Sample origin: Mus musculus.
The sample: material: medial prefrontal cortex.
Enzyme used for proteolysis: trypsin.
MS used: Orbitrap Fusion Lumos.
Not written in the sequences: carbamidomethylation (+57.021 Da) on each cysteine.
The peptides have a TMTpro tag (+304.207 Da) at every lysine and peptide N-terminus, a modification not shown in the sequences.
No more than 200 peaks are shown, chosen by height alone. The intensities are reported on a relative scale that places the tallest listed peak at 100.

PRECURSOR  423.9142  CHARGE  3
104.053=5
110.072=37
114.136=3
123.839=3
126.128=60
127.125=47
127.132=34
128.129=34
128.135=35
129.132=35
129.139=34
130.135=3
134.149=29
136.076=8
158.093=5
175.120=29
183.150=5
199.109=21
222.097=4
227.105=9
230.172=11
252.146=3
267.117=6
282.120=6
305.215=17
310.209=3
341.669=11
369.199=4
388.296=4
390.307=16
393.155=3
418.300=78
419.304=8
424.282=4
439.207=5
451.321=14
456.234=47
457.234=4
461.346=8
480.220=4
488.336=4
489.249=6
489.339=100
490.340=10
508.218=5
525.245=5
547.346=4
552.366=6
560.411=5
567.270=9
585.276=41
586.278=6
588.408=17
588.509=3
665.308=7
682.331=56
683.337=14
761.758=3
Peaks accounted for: 489.339: b2; 418.300: b1; 126.128: reporter ion; 682.331: y6; 127.125: reporter ion; 456.234: y4; 585.276: y5; 110.072: imm H; 129.132: reporter ion; 128.135: reporter ion; 129.139: reporter ion; 127.132: reporter ion; 128.129: reporter ion; 175.120: y1; 134.149: reporter ion; 199.109: int PE-CO; 305.215: intact tag; 588.408: b3; 390.307: a1; 683.337: y6 isotope; 341.669: y6²⁺; 490.340: b2 isotope; 227.105: int PE; 567.270: y5-H2O; 419.304: b1 isotope; 461.346: a2; 665.308: y6-NH3; 586.278: y5 isotope; 282.120: int SGH; 439.207: y4-NH3; 158.093: y1-NH3; 508.218: int PESGH; 560.411: a3; 369.199: y3; 457.234: y4 isotope; 130.135: reporter ion
Peptide: LAVPESGHR 99%
PTMs: only the fixed ones; Molecular formula: C49[13C]7H93N15[15N]2O16; Precursor error: +3.6 ppm; Matched intensity: 89%; Bond coverage: 7 of 8; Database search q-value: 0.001; Protein: Adhesion G protein-coupled receptor A1 (Adgra1, Q8C4G9); Residues: 224-232; Organism: Mus musculus; Order not fixed by the main ion series: G7-H8